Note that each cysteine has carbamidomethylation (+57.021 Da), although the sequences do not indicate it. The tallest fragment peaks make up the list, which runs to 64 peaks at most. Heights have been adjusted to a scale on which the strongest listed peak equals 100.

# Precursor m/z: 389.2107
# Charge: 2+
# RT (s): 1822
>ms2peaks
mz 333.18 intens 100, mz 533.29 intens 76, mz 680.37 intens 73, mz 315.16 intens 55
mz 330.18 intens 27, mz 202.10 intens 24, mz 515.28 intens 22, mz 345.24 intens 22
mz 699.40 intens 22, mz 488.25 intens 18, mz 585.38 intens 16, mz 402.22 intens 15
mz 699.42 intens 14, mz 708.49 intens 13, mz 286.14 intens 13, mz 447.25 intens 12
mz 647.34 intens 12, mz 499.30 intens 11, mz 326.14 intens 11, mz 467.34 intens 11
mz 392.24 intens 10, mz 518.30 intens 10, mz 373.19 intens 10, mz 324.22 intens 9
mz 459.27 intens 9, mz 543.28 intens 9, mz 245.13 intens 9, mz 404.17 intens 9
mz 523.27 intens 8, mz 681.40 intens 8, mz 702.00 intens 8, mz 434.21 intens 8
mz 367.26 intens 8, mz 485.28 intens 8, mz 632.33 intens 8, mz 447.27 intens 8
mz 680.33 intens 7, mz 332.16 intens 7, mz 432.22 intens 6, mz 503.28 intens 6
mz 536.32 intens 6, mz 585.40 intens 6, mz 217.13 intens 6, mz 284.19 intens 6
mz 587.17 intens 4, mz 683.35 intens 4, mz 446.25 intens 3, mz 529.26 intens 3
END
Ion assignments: y3 = 333.18; y5 = 533.29; y6 = 680.37; y3-H2O = 315.16; y5-H2O = 515.28; b2 = 245.13; b3 = 332.16; a2 = 217.13; y4 = 446.25
Match: PFSLEGK (confidence 85%); alternatively another sequence or form (confidence 15%)
Mods: none; Molecular formula: C36H56N8O11; Precursor error: -0.0 ppm; Bonds covered: 4 of 6; From protein: 2-dehydro-3-deoxy-D-gluconate 5-dehydrogenase (CCNA_01559, A0A0H3C8A2); Position in protein: 4-10; Species: Caulobacter vibrioides; Measured neutral mass: 776.407 Da; Peptide ends: one end was not made by the enzyme

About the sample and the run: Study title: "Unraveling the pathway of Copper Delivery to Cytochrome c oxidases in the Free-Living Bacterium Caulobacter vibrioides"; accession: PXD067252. Source organism: Caulobacter vibrioides NA1000. Experimental condition: strain: NA1000; material: whole cells. Enzymatic digestion was performed using trypsin. Mass spectrometer: timsTOF Pro.